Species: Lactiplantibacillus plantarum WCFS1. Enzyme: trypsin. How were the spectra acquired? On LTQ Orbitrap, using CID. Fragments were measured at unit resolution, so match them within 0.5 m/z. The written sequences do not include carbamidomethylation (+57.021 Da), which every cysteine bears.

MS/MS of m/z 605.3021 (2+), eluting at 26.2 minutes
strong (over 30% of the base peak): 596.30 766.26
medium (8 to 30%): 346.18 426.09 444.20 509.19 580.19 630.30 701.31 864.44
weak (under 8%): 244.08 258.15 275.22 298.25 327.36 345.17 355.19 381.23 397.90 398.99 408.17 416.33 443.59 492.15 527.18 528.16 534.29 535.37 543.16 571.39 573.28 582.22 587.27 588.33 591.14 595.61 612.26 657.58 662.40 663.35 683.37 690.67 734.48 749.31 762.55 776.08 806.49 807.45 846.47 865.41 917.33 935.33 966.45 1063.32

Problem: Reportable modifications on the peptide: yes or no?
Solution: No, none to report.

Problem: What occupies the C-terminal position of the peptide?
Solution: K (lysine).

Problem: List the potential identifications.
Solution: AGDTVWAYAQK (firm)

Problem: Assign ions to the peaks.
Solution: b3+ at 244.08, b4+ at 345.17, y3+ at 346.18, b5-H2O+ at 426.09, b5+ at 444.20, y4+ at 509.19, y5+ at 580.19, precursor-H2O++ at 596.30, b6-H2O+ at 612.26, b6+ at 630.30, b7-H2O+ at 683.37, b7+ at 701.31, y6+ at 766.26, b8-H2O+ at 846.47, b8+ at 864.44, b9-H2O+ at 917.33, b9+ at 935.33, y8+ at 966.45

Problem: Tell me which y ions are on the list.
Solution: y3, y4, y5, y6 and y8.

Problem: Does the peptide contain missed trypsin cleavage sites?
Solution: There are none.